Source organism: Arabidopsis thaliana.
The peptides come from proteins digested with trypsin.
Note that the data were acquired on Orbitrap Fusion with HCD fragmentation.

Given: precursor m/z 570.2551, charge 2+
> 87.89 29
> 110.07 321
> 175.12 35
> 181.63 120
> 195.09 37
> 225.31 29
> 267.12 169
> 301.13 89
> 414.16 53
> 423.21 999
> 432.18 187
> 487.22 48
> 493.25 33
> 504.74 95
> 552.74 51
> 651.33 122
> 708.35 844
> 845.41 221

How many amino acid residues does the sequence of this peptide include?
Residues: 10.

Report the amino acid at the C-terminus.
It is arginine (R).

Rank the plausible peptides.
* MYHGGTNFGR - 0.99

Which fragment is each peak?
175.12 [y1]; 651.33 [y6]; 708.35 [y7]; 845.41 [y8]; 423.21 [y8++]; 504.74 [y9++]; 432.18 [b3]; 267.12 [a2]; 195.09 [internal-HG]; 301.13 [internal-YH]; 110.07 [imm. H]

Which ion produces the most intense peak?
That peak, m/z 423.21, is y8++: the last 8 residues (HGGTNFGR), charge 2+.

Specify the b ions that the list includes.
b3.

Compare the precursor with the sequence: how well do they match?
The error is -1.9 ppm, given a calculated m/z of 570.2562.